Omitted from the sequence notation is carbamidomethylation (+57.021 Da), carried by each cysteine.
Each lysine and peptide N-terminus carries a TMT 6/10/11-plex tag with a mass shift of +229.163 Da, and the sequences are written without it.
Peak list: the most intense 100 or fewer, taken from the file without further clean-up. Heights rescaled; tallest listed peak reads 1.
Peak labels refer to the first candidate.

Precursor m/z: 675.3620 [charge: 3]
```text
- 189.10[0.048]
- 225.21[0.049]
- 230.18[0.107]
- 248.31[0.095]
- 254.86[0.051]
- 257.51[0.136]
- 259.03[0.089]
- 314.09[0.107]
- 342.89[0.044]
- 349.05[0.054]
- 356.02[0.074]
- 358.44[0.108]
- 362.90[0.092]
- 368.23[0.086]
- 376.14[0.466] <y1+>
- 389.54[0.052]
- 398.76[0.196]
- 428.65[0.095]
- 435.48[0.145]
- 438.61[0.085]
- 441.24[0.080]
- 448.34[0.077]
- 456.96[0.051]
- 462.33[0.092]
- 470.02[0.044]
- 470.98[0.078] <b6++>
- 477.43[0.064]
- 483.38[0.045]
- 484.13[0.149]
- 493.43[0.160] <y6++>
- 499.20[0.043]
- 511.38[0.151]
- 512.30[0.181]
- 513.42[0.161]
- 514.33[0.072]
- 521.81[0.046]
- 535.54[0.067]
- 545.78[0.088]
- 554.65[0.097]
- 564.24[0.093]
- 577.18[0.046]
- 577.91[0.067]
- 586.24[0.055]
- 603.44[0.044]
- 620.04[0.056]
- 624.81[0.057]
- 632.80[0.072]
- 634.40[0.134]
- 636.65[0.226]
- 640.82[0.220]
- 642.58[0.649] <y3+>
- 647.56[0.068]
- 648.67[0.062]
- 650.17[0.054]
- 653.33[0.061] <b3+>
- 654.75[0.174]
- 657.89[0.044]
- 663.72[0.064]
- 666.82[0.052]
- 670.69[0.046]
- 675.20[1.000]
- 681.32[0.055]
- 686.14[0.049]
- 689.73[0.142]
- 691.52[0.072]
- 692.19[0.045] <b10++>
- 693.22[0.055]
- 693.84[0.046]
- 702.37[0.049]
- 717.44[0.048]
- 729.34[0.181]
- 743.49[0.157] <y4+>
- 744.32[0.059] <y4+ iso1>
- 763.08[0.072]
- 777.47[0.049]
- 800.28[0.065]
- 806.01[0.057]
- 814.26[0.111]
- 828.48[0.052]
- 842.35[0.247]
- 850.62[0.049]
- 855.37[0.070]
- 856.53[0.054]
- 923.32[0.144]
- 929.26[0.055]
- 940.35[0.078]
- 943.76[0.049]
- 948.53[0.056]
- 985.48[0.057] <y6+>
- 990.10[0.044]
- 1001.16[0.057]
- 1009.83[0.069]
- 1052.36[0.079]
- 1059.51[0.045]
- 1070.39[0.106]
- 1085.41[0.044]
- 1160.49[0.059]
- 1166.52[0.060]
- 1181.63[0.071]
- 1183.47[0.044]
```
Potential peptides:
#1 IT[Phospho]ESSLVEITEHK | weak, 50%
#2 ITES[Phospho]SLVEITEHK | very weak, 25%
#3 ITESS[Phospho]LVEITEHK | very weak, 20%
These differ only in where the modification sits.
Species: Homo sapiens | Observed mass: 2023.064 Da

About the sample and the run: Organism: Homo sapiens. Sample conditions: material: liver biopsy; clinical group: chronic hepatitis C virus infection; treatment: before and after direct-acting antiviral therapy mixed in TMT plex. Mass spectrometer: Orbitrap Fusion. Expect fragment mass errors of up to 0.5 m/z.